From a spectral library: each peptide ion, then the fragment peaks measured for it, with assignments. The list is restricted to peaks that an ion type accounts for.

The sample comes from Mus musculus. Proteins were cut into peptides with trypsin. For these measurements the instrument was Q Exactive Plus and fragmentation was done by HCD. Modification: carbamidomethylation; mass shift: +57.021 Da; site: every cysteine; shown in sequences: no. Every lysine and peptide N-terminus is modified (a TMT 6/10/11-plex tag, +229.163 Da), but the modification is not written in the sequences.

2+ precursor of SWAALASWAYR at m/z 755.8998
  mz=136.075 abundance=25 annotation=imm Y
  mz=158.092 abundance=14 annotation=y1-NH3
  mz=159.091 abundance=46 annotation=imm W
  mz=175.118 abundance=55 annotation=y1
  mz=207.112 abundance=7 annotation=internal AY-CO
  mz=230.169 abundance=100 annotation=tag ion
  mz=235.107 abundance=4 annotation=internal AY
  mz=258.121 abundance=5 annotation=internal WA
  mz=289.206 abundance=16 annotation=a1
  mz=317.201 abundance=38 annotation=b1
  mz=321.153 abundance=13 annotation=y2-NH3
  mz=329.159 abundance=4 annotation=internal WAA
  mz=345.154 abundance=4 annotation=internal ASW
  mz=409.218 abundance=3 annotation=y3
  mz=475.285 abundance=11 annotation=a2
  mz=503.279 abundance=20 annotation=b2
  mz=574.316 abundance=24 annotation=b3
  mz=578.272 abundance=13 annotation=y4-NH3
  mz=645.353 abundance=36 annotation=b4
  mz=682.328 abundance=8 annotation=y5
  mz=746.891 abundance=7 annotation=precursor-H2O(2+)
  mz=753.364 abundance=7 annotation=y6
  mz=758.436 abundance=16 annotation=b5
  mz=829.473 abundance=20 annotation=b6
  mz=866.443 abundance=7 annotation=y7
  mz=898.492 abundance=10 annotation=b7-H2O
  mz=916.502 abundance=17 annotation=b7
  mz=937.484 abundance=15 annotation=y8
  mz=1008.519 abundance=13 annotation=y9
  mz=1194.592 abundance=9 annotation=y10
  mz=1195.599 abundance=11 annotation=y10 13C
Reliability: firm

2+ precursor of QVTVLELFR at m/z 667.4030
  mz=102.055 abundance=9 annotation=imm E
  mz=120.081 abundance=27 annotation=imm F
  mz=158.092 abundance=19 annotation=y1-NH3
  mz=175.118 abundance=92 annotation=y1
  mz=201.123 abundance=5 annotation=internal VT
  mz=230.169 abundance=100 annotation=tag ion
  mz=243.133 abundance=9 annotation=internal LE
  mz=305.159 abundance=19 annotation=y2-NH3
  mz=322.186 abundance=6 annotation=y2
  mz=330.233 abundance=14 annotation=a1
  mz=358.227 abundance=40 annotation=b1
  mz=418.244 abundance=6 annotation=y3-NH3
  mz=429.301 abundance=8 annotation=a2
  mz=435.270 abundance=21 annotation=y3
  mz=443.249 abundance=3 annotation=internal TVLE
  mz=457.295 abundance=13 annotation=b2
  mz=540.333 abundance=5 annotation=b3-H2O
  mz=558.343 abundance=25 annotation=b3
  mz=564.314 abundance=3 annotation=y4
  mz=639.398 abundance=7 annotation=b4-H2O
  mz=657.410 abundance=34 annotation=b4
  mz=658.892 abundance=12 annotation=precursor-NH3(2+)
  mz=677.395 abundance=5 annotation=y5
  mz=770.493 abundance=20 annotation=b5
  mz=776.462 abundance=3 annotation=y6
  mz=877.512 abundance=13 annotation=y7
  mz=899.538 abundance=35 annotation=b6
  mz=976.577 abundance=21 annotation=y8
  mz=1012.614 abundance=9 annotation=b7
Reliability: firm

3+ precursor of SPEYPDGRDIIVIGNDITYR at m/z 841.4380
  mz=112.087 abundance=7 annotation=imm R-NH3
  mz=136.075 abundance=24 annotation=imm Y
  mz=158.092 abundance=12 annotation=y1-NH3
  mz=175.118 abundance=48 annotation=y1
  mz=185.091 abundance=6 annotation=internal PD-CO
  mz=213.086 abundance=6 annotation=internal PD
  mz=227.102 abundance=19 annotation=internal PE
  mz=230.169 abundance=100 annotation=tag ion
  mz=237.123 abundance=10 annotation=internal TY-CO
  mz=265.117 abundance=6 annotation=internal TY
  mz=289.206 abundance=27 annotation=a1
  mz=317.201 abundance=53 annotation=b1
  mz=321.155 abundance=11 annotation=y2-NH3
  mz=329.157 abundance=7 annotation=internal DGR
  mz=338.181 abundance=8 annotation=y2
  mz=390.165 abundance=7 annotation=internal PEY
  mz=400.182 abundance=6 annotation=internal IGND
  mz=439.229 abundance=6 annotation=y3
  mz=515.300 abundance=7 annotation=a3
  mz=543.297 abundance=31 annotation=b3
  mz=552.313 abundance=46 annotation=y4
  mz=623.797 abundance=16 annotation=b9(2+)
  mz=678.363 abundance=8 annotation=a4
  mz=680.337 abundance=6 annotation=b10(2+)
  mz=706.358 abundance=27 annotation=b4
  mz=736.881 abundance=10 annotation=b11(2+)
  mz=786.415 abundance=11 annotation=b12(2+)
  mz=802.938 abundance=62 annotation=y14(2+)
  mz=803.440 abundance=76 annotation=y14(2+) 13C
  mz=838.401 abundance=16 annotation=y7
  mz=918.436 abundance=40 annotation=b6
  mz=951.485 abundance=16 annotation=y8
  mz=986.001 abundance=12 annotation=b16(2+)
  mz=986.501 abundance=22 annotation=b16(2+) 13C
  mz=990.502 abundance=7 annotation=y17(2+)
  mz=991.010 abundance=10 annotation=y17(2+) 13C
  mz=1050.555 abundance=14 annotation=y9
  mz=1103.556 abundance=10 annotation=y19(2+)
  mz=1163.637 abundance=7 annotation=y10
  mz=1229.558 abundance=6 annotation=b9-NH3
  mz=1230.560 abundance=6 annotation=b9-NH3 13C
  mz=1276.725 abundance=9 annotation=y11
Reliability: firm

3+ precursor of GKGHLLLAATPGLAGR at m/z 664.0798
  mz=110.071 abundance=10 annotation=imm H
  mz=112.087 abundance=5 annotation=imm R-NH3
  mz=155.081 abundance=11 annotation=internal PG
  mz=158.092 abundance=10 annotation=y1-NH3
  mz=175.118 abundance=22 annotation=y1
  mz=215.113 abundance=5 annotation=y2-NH3
  mz=227.174 abundance=4 annotation=internal LL
  mz=230.169 abundance=32 annotation=tag ion
  mz=232.140 abundance=4 annotation=y2
  mz=268.164 abundance=11 annotation=internal PGL
  mz=286.150 abundance=5 annotation=y3-NH3
  mz=303.176 abundance=4 annotation=y3
  mz=339.201 abundance=7 annotation=internal PGLA
  mz=351.238 abundance=4 annotation=b3(2+)
  mz=419.767 abundance=100 annotation=b4(2+)
  mz=473.281 abundance=4 annotation=y5
  mz=476.309 abundance=83 annotation=b5(2+)
  mz=532.851 abundance=72 annotation=b6(2+)
  mz=553.307 abundance=10 annotation=y6-NH3
  mz=570.333 abundance=33 annotation=y6
  mz=589.392 abundance=37 annotation=b7(2+)
  mz=624.911 abundance=26 annotation=b8(2+)
  mz=658.410 abundance=5 annotation=precursor-NH3(3+)
  mz=660.429 abundance=14 annotation=b9(2+)
  mz=671.381 abundance=10 annotation=y7
  mz=701.946 abundance=5 annotation=b10-H2O(2+)
  mz=702.448 abundance=7 annotation=b10-H2O(2+) 13C
  mz=710.952 abundance=6 annotation=b10(2+)
  mz=711.455 abundance=6 annotation=b10(2+) 13C
  mz=742.417 abundance=21 annotation=y8
  mz=813.453 abundance=30 annotation=y9
  mz=838.526 abundance=4 annotation=b4
  mz=908.561 abundance=4 annotation=b15(2+)
  mz=926.536 abundance=27 annotation=y10
  mz=1039.621 abundance=20 annotation=y11
  mz=1152.704 abundance=8 annotation=y12
Reliability: firm

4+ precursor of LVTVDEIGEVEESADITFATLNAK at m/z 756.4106
  mz=102.055 abundance=31 annotation=imm E
  mz=120.081 abundance=34 annotation=imm F
  mz=159.076 abundance=11 annotation=internal SA
  mz=171.112 abundance=7 annotation=internal IG
  mz=183.112 abundance=8 annotation=internal VT-H2O
  mz=187.071 abundance=34 annotation=internal GE
  mz=187.144 abundance=11 annotation=internal IT-CO
  mz=197.128 abundance=7 annotation=internal IT-H2O
  mz=199.071 abundance=7 annotation=internal ES-H2O
  mz=201.123 abundance=22 annotation=internal VT
  mz=215.102 abundance=6 annotation=internal VD
  mz=215.138 abundance=11 annotation=internal IT
  mz=217.081 abundance=6 annotation=internal ES
  mz=221.129 abundance=9 annotation=internal TF-CO
  mz=229.118 abundance=31 annotation=internal EV
  mz=230.170 abundance=59 annotation=tag ion
  mz=231.097 abundance=7 annotation=internal EE-CO
  mz=241.082 abundance=10 annotation=internal EE-H2O
  mz=243.133 abundance=8 annotation=internal EI
  mz=245.076 abundance=29 annotation=internal DE
  mz=249.123 abundance=7 annotation=internal TF
  mz=259.092 abundance=12 annotation=internal EE
  mz=274.102 abundance=17 annotation=internal SAD
  mz=286.138 abundance=6 annotation=internal GEV
  mz=300.155 abundance=14 annotation=internal EIG
  mz=315.258 abundance=6 annotation=a1
  mz=343.254 abundance=21 annotation=b1
  mz=358.160 abundance=9 annotation=internal DEI
  mz=376.275 abundance=75 annotation=y1
  mz=442.322 abundance=26 annotation=b2
  mz=447.312 abundance=50 annotation=y2
  mz=525.359 abundance=6 annotation=b3-H2O
  mz=543.370 abundance=24 annotation=b3
  mz=544.330 abundance=12 annotation=y3-NH3
  mz=561.355 abundance=80 annotation=y3
  mz=624.426 abundance=6 annotation=b4-H2O
  mz=642.437 abundance=26 annotation=b4
  mz=674.439 abundance=22 annotation=y4
  mz=775.486 abundance=27 annotation=y5
  mz=846.522 abundance=22 annotation=y6
  mz=858.512 abundance=10 annotation=a6
  mz=886.505 abundance=100 annotation=b6
  mz=993.590 abundance=12 annotation=y7
  mz=999.589 abundance=20 annotation=b7
  mz=1056.615 abundance=12 annotation=b8
  mz=1094.638 abundance=14 annotation=y8
  mz=1185.653 abundance=15 annotation=b9
Reliability: firm